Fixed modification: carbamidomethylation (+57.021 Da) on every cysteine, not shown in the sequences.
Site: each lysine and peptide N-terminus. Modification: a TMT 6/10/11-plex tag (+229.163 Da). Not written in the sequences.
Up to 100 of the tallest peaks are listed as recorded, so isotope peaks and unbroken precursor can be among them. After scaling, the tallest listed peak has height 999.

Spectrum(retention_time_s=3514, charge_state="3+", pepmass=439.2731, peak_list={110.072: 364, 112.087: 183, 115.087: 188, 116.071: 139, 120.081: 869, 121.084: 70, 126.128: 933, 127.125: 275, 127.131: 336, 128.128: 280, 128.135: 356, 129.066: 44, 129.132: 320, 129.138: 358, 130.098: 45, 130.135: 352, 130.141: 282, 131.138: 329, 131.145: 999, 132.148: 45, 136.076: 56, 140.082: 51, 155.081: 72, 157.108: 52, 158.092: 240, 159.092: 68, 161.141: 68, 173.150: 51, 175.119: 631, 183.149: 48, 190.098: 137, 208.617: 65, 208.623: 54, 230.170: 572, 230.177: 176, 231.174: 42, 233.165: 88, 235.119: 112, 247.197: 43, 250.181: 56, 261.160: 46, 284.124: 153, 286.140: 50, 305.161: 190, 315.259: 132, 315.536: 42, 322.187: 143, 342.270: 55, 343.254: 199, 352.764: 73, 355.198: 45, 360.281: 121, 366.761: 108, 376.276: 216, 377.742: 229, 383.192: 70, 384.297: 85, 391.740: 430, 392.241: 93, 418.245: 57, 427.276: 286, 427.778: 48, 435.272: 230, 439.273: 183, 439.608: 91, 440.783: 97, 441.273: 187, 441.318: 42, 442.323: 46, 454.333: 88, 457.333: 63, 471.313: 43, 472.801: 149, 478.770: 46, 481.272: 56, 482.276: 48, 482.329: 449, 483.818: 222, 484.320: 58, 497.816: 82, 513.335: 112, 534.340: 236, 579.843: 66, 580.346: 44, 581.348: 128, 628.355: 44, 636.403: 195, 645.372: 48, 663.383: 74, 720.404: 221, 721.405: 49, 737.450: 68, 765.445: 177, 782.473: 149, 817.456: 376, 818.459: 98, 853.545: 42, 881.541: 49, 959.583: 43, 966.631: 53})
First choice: IRPGEVLFR (confidence 0.99)
Modifications: only the fixed ones
Explained intensity: 73%
Protein match: GDP-D-glucose phosphorylase 1 (GDPGP1, Q6ZNW5)
Order not shown by the fragments: none
Peak annotations: 112.087 = Imm-R-NH3, 120.081 = Imm-F, 121.084 = Imm-F 13C, 126.128 = reporter ion, 127.125 = reporter ion, 127.131 = reporter ion, 128.128 = reporter ion, 128.135 = reporter ion, 129.132 = reporter ion, 129.138 = reporter ion, 130.135 = reporter ion, 130.141 = reporter ion, 131.138 = reporter ion, 131.145 = reporter ion, 132.148 = reporter ion 13C, 155.081 = internal PG, 157.108 = y1-H2O, 158.092 = y1-NH3, 175.119 = y1, 230.170 = intact tag, 231.174 = intact tag 13C, 233.165 = internal LF-CO, 250.181 = b2++, 261.160 = internal LF, 284.124 = internal PGE, 286.140 = internal GEV, 305.161 = y2-NH3, 315.259 = a1, 322.187 = y2, 343.254 = b1, 383.192 = internal PGEV, 391.740 = b5++, 392.241 = b5++ 13C, 418.245 = y3-NH3, 435.272 = y3, 439.273 = prec+++, 439.608 = prec+++ 13C, 441.273 = b6++, 478.770 = y8-NH3++, 482.329 = b2-NH3, 497.816 = b7++, 534.340 = y4, 636.403 = b4-NH3, 645.372 = y5-H2O, 663.383 = y5, 720.404 = y6, 721.405 = y6 13C, 765.445 = b5-NH3, 782.473 = b5, 817.456 = y7, 818.459 = y7 13C, 853.545 = a6, 881.541 = b6

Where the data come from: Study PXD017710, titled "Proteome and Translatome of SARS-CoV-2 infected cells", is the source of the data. Species of origin: Homo sapiens. Conditions of this sample: run type: fraction series; material: cells; fraction: 7. Proteins were subjected to digestion with trypsin. Spectra from Q Exactive HF, fragmentation method HCD.